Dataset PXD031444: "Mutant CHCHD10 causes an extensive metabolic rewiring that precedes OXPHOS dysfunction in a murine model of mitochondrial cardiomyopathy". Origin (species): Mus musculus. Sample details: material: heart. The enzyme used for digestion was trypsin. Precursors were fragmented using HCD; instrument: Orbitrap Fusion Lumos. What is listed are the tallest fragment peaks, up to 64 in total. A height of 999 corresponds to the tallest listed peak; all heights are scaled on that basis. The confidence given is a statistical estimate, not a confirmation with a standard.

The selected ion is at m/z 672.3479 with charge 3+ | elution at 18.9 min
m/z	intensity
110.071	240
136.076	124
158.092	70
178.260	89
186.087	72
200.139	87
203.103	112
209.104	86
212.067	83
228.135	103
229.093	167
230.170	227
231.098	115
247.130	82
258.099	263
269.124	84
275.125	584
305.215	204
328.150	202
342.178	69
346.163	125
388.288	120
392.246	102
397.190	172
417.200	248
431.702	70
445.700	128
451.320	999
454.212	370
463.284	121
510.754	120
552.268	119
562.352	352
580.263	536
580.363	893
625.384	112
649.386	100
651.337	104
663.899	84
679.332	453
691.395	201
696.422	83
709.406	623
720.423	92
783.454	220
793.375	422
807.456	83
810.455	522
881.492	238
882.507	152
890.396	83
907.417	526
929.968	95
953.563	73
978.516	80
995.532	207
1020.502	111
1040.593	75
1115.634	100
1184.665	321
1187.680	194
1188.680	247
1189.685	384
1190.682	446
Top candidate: HHAAYVNNLNATEEK(tmtpro)
Confidence: very high, 99%
PTMs: a TMTpro tag on K15
Elemental formula: C81[13C]7H136N24[15N]2O28
Calculated mass: 2014.0193 Da
Precursor error: +1.3 ppm
Cleavages seen: 13 of 14
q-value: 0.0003
Protein's organism: Mus musculus
Peak identities: 451.320 = y1 | 580.363 = y2 | 709.406 = y3 | 810.455 = y4 | 881.492 = y5 | 995.532 = y6 | 275.125 = b2 | 346.163 = b3 | 417.200 = b4 | 209.104 = b4(2+) | 580.263 = b5 | 679.332 = b6 | 793.375 = b7 | 397.190 = b7(2+) | 907.417 = b8 | 454.212 = b8(2+) | 1020.502 = b9 | 510.754 = b9(2+) | 562.352 = y2-H2O | 691.395 = y3-H2O | 978.516 = y6-NH3 | 328.150 = b3-H2O | 890.396 = b8-NH3 | 445.700 = b8-NH3(2+) | 247.130 = a2 | 552.268 = a5 | 651.337 = a6 | 158.092 = internal-NA-CO | 186.087 = internal-NA | 200.139 = internal-NL-CO | 203.103 = internal-TE-CO | 228.135 = internal-NL | 229.093 = internal-NN | 231.098 = internal-TE | 342.178 = internal-NNL | 110.071 = immonium H | 136.076 = immonium Y | 305.215 = intact tag